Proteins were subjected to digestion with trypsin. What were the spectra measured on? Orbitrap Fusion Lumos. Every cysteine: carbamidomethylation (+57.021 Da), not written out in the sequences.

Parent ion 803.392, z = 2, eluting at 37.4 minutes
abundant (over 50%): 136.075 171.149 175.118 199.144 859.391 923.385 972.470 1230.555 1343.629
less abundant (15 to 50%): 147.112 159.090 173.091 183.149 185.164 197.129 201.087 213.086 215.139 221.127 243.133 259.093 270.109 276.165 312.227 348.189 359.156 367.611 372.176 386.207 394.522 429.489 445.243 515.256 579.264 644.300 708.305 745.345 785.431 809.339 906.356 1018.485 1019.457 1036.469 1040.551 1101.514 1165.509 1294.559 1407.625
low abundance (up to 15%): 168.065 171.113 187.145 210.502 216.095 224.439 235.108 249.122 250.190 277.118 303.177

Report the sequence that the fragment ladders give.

Taking the precursor at m/z 803.392 with its charge of 2+, we get a neutral mass of 1604.769 Da.

Here is the y series, read from the C-terminus and starting from water plus a proton (19.018):
y1 175.118: +156.100 = R
y2 303.177: +128.059 = Q
y? 809.339: +506.162 = a stretch of undetermined residues
y? 923.385: +114.046 = N
y? 1036.469: +113.084 = L/I
y? 1165.509: +129.040 = E
y? 1294.559: +129.050 = E
y? 1407.625: +113.066 = L/I
Subtracting the last y ion from MH+: 198.15 = a gap consistent with V + V

We read the b series from the N-terminus, starting from a proton (1.007):
b2 199.144: +198.137 = a gap consistent with V + V
b3 312.227: +113.083 = L/I

Putting the steps together: [gap 198.137]LEELN[gap 506.162]QR. This is not a full sequence. I and L are not distinguished.

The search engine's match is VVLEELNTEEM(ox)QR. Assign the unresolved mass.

198.137: VV, 198.137 by calculation
506.162: TEEM(ox), 506.168 by calculation
Calculated mass 1604.772 Da; observed 1604.769 Da.

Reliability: 0.99
Peak labels: 199.144 [b2], 859.391 [y7-CH4SO], 1230.555 [y10-CH4SO], 175.118 [y1], 972.470 [y8-CH4SO], 923.385 [y7], 171.149 [a2], 1294.559 [y10], 1036.469 [y8], 1165.509 [y9], 1101.514 [y9-CH4SO], 644.300 [y5-CH4SO], 372.176 [LEE internal], 809.339 [y6], 1407.625 [y11], 906.356 [y7-NH3], 515.256 [y4-CH4SO], 745.345 [y12-NH3^2], 312.227 [b3], 303.177 [y2]